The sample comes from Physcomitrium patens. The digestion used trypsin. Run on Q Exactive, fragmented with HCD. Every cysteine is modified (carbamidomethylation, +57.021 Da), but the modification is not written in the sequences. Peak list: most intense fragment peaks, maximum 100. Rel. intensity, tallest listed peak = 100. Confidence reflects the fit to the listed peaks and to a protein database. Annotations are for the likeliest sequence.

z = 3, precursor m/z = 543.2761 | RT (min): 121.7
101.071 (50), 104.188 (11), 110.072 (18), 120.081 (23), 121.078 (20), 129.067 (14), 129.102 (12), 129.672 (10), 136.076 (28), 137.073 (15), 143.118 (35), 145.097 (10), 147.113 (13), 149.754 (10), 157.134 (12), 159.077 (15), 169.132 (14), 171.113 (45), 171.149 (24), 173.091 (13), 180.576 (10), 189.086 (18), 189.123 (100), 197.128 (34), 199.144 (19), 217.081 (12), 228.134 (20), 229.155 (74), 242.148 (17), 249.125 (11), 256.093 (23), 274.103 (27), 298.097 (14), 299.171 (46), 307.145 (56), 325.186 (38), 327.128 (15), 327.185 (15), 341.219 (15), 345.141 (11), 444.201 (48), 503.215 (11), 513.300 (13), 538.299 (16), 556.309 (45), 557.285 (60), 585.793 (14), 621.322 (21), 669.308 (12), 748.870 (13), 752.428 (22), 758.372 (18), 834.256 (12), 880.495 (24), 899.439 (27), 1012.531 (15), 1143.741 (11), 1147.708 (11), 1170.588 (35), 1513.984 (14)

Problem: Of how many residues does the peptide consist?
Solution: It contains 15 residues.

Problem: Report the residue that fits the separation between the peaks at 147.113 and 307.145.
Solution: Spacing 160.032 -> cysteine (C) with carbamidomethylation, residue mass 160.031.

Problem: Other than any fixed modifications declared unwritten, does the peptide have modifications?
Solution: Modifications to report: none.

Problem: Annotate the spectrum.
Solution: [(147.113, "y1 +K"), (307.145, "y2 +C"), (444.201, "y3 +H"), (557.285, "y4 +I"), (899.439, "y7 +DNI"), (1012.531, "y8 +L"), (1170.588, "y10 +GT"), (585.793, "y10^2+"), (621.322, "y11^2+ +A"), (171.113, "b2 +IG"), (129.102, "y1-H2O"), (748.870, "y14-H2O^2+"), (143.118, "a2"), (256.093, "int. GDT-H2O"), (274.103, "int. GDT"), (341.219, "int. NII"), (345.141, "int. GDTA"), (110.072, "immonium H")]

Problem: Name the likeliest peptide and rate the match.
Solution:
1) IGDTAGTLDNIIHCK (0.99)

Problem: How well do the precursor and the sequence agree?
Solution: With a calculated m/z of 543.2751, the error comes to +1.8 ppm.

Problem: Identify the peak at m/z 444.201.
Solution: m/z 444.201 is labelled y3, which refers to the last 3 residues (HCK), charge 1+.

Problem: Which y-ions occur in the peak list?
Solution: y1, y2, y3, y4, y7, y8, y10 and y11.

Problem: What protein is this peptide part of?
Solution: ATP citrate synthase (LOC112286010, A9RYG5), residues 149 to 163 (other genes whose proteins hold it: 1).